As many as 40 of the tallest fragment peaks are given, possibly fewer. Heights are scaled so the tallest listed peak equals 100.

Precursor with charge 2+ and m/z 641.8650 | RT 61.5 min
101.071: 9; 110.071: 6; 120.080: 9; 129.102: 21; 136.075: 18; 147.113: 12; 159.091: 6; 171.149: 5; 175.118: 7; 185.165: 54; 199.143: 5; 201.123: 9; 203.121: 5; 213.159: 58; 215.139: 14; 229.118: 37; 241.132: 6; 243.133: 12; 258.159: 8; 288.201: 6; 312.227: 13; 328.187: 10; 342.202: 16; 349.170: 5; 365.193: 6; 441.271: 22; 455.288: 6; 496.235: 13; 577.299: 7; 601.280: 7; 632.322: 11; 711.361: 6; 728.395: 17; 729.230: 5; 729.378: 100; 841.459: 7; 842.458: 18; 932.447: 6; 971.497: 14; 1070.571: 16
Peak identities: 147.113 is y1; 349.170 is y3; 632.322 is y6; 729.378 is y7; 365.193 is y7^2; 842.458 is y8; 971.497 is y9; 1070.571 is y10; 213.159 is b2; 312.227 is b3; 441.271 is b4; 129.102 is y1-H2O; 711.361 is y7-H2O; 185.165 is a2; 171.149 is internal-VV-CO; 199.143 is internal-VV; 201.123 is internal-VE-CO; 215.139 is internal-EL-CO; 229.118 is internal-VE; 243.133 is internal-EL; 328.187 is internal-VVE; 342.202 is internal-VEL
Likeliest peptide: IVVELPPSVN(+0.98)SK
Chance of being right: 0.90
Elemental formula: C58H99N13O19
Precursor error: -2.0 ppm
Intensity explained: 76%
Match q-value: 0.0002
From protein: Prostaglandin reductase-3 (PTGR3, Q24K16)
Protein positions: 365-376
Neutral mass: 1281.715 Da
Order taken from the database: I1-V2, P7-V9, N10-S11

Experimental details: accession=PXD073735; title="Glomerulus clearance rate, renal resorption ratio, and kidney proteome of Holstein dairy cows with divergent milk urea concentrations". Organism of origin: Bos taurus. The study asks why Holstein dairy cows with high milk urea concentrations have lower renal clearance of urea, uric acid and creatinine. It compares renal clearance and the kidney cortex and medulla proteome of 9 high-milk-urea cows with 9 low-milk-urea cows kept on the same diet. The sample: strain: German Holstein; material: kidney cortex and medulla; medium: total mixed ration, 15% crude protein. Proteolysis was carried out with trypsin. For these measurements the instrument was Q Exactive HF.